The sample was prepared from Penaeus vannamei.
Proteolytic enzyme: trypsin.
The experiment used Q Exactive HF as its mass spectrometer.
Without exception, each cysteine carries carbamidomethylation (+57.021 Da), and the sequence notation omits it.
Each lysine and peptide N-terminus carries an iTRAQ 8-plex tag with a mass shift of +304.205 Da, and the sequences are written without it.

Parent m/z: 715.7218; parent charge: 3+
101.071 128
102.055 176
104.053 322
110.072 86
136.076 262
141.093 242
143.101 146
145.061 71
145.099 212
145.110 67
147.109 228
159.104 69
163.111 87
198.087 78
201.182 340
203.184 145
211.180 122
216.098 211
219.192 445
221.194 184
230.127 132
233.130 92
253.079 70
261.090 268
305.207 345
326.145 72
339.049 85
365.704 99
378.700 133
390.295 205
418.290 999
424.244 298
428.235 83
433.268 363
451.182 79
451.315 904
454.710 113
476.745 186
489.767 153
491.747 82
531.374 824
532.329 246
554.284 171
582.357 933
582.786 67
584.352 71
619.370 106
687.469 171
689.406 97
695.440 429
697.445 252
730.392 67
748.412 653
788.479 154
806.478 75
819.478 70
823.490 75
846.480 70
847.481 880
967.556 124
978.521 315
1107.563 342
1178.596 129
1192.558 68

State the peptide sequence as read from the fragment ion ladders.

Precursor record: m/z 715.7218 | charge 3+ | neutral mass 2144.144 Da.

The y-ion series, read from the C-terminus, with a start of 19.018 (water plus a proton):
y1 451.315: +432.297 = K(+304.21)
y2 582.357: +131.042 = M
y3 695.440: +113.083 = L/I
y4 823.490: +128.050 = Q
y6 967.556: +144.066 = a gap, perhaps G + S
Mass difference, last y ion to MH+: 1177.59 = an unresolved gap

The b series is read from the N-terminus and starts from a proton (1.007):
b1 433.268: +432.261 = Q with the terminal +304.21
b3 619.370: +186.102 = a gap, perhaps S + V
b4 748.412: +129.042 = E
b5 847.481: +99.069 = V
b6 978.521: +131.040 = M
b7 1107.563: +129.042 = E
b8 1178.596: +71.033 = A

These steps get as far as Q[186.102]EVMEA[144.066]QLMK, leaving the gaps open. Any L could be I.

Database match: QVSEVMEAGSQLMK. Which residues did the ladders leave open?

VS accounts for the 186.102 gap (calc. 186.100).
GS accounts for the 144.066 gap (calc. 144.053).
Peptide mass: 2144.143 Da (calculated).

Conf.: very high, 99%
Peak labels:
  451.315 y1
  582.357 y2
  695.440 y3
  823.490 y4
  967.556 y6
  433.268 b1
  619.370 b3
  748.412 b4
  847.481 b5
  978.521 b6
  1107.563 b7
  1178.596 b8
  806.478 y4-NH3
  145.061 GS internal
  198.087 SQ-H2O internal
  216.098 SQ internal
  261.090 ME internal
  101.071 immonium Q
  102.055 immonium E
  104.053 immonium M